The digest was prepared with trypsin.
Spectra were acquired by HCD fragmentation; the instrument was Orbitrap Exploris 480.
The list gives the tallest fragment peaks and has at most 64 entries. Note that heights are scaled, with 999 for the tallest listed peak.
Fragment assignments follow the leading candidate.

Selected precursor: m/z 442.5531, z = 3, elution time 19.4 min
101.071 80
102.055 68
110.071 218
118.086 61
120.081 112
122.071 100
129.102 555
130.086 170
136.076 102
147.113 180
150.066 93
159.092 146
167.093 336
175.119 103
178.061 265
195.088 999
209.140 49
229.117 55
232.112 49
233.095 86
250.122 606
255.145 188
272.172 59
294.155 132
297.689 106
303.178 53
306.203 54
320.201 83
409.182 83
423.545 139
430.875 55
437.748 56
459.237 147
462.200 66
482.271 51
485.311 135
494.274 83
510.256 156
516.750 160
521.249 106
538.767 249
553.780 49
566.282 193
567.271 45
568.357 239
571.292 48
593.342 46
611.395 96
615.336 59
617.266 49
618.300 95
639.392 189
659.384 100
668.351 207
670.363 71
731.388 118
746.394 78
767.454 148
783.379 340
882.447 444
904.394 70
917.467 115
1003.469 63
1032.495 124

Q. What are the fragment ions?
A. b2 at 195.088, y2 at 250.122, y1-H2O at 129.102, a2 at 167.093, b9 2+ at 538.767, imm. H at 110.071, y9 2+ at 566.282, y1 at 147.113, y1-NH3 at 130.086, y8 2+ at 516.750, y7 2+ at 459.237, imm. W at 159.092, y10 3+ at 423.545, b3 at 294.155, y8 at 1032.495, y6 at 731.388, y7 at 917.467, y5 at 618.300, y2-NH3 at 233.095, b4 at 409.182, y4 at 462.200, internal-LRPD at 482.271, y2-H2O at 232.112

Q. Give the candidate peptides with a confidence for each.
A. GHVDWLRPDCK
Reliability: 99%
Other candidates: none found